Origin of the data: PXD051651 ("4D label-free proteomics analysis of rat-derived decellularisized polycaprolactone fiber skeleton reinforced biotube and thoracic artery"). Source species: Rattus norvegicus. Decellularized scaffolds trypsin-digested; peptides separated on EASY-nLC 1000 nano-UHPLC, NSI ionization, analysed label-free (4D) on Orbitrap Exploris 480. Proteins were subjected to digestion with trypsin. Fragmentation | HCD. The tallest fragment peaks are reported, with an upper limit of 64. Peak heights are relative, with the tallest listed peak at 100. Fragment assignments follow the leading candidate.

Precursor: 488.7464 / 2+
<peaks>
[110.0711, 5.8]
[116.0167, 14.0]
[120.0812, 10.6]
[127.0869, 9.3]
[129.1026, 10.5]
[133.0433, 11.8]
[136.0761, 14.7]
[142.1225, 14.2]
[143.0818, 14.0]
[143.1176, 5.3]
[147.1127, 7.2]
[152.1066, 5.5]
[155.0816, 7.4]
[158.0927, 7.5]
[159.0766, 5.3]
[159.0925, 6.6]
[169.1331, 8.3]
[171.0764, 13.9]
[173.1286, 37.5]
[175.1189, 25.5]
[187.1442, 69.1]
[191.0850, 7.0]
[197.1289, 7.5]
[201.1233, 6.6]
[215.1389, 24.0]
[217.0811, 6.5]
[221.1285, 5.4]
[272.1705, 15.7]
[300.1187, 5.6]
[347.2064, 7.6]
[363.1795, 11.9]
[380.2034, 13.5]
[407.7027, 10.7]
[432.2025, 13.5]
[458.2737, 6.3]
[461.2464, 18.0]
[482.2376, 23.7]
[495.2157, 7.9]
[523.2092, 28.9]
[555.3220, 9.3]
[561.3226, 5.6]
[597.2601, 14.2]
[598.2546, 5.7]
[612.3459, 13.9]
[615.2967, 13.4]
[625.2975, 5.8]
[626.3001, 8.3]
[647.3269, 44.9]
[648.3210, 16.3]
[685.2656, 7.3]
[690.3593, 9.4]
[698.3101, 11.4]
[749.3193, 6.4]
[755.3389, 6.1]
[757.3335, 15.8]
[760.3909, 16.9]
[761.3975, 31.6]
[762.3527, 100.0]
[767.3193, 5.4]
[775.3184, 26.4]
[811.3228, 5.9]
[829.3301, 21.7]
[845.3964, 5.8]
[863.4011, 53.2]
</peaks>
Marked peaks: y(1)-NH3 at 158.0927 | W immonium at 159.0925 | y(1) at 175.1189 | a(2) at 187.1442 | b(2)-H2O at 197.1289 | b(2) at 215.1389 | y(3) at 347.2064 | y(7)^2 at 432.2025 | y(4) at 461.2464 | y(5) at 647.3269 | y(6) at 762.3527 | y(7)-H2O at 845.3964 | y(7) at 863.4011
Leading candidate: LTDWNTAR (prob. 0.99)
PTMs: none
Precursor error: +0.9 ppm
Bonds covered: 6 of 7
From protein: 25-hydroxycholesterol 7-alpha-hydroxylase (Cyp7b1, Q63688)
Position in protein: 77-84
Taxon: Rattus norvegicus